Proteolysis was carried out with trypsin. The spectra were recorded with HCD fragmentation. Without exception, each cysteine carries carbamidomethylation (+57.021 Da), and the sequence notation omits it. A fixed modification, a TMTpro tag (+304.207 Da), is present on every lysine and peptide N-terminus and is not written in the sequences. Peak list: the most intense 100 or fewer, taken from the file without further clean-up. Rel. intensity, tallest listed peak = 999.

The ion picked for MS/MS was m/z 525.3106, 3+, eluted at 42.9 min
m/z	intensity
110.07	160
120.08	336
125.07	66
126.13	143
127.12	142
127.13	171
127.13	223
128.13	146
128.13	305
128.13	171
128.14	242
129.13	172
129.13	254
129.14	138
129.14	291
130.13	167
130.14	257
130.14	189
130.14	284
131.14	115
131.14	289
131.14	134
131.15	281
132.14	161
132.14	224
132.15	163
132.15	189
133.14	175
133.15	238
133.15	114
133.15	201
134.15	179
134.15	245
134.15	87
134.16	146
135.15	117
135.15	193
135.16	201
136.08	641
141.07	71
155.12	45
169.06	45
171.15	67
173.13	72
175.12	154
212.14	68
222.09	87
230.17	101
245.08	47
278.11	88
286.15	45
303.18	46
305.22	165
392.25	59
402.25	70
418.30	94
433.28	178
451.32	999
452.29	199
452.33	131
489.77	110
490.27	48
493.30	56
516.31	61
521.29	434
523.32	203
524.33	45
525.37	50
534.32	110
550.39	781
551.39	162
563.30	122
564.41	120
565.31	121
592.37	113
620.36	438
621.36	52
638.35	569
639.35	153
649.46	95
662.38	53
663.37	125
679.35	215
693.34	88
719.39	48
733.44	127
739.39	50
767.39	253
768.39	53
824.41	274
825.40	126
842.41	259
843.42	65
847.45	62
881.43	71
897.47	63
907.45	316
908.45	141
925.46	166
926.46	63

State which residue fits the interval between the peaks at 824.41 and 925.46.
Subtraction gives 101.05, which matches the residue mass of threonine (T) (101.05).

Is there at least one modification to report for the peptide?
No reportable modification.

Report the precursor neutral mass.
The value is 1572.910 Da, the product of (m/z − 1.00728) and 3.

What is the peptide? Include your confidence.
FADEGTVVK (confidence 0.99)

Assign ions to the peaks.
y1 (451.32), y2 (550.39), b3 (638.35), imm(F) (120.08), b6-H2O (907.45), reporter (128.13), reporter (129.14), reporter (131.14), reporter (130.14), reporter (131.15), b5 (824.41), reporter (130.14), reporter (129.13), b4 (767.39), reporter (134.15), reporter (128.14), reporter (133.15), reporter (132.14), reporter (127.13), b2 (523.32), reporter (133.15), reporter (135.16), b1 (452.29), reporter (135.15), reporter (130.14), reporter (132.15), reporter (134.15), reporter (133.14), reporter (129.13), reporter (127.13), reporter (128.13), reporter (130.13), b6 (925.46), cleaved tag (305.22), reporter (132.15), y2 13C (551.39), reporter (132.14), b3 13C (639.35), reporter (128.13), reporter (134.16), reporter (126.13), reporter (127.12), b6-H2O 13C (908.45), reporter (129.14), reporter (131.14), y1 13C (452.33), reporter (135.15), reporter (131.14), reporter (133.15), y3 (649.46), reporter (134.15), b6 13C (926.46), a6 (897.47), b4 13C (768.39), a4 (739.39), b2 13C (524.33)

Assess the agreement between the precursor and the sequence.
With a calculated m/z of 525.3076, the error comes to +5.8 ppm.

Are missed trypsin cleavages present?
No missed cleavages.

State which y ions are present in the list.
y1, y2 and y3.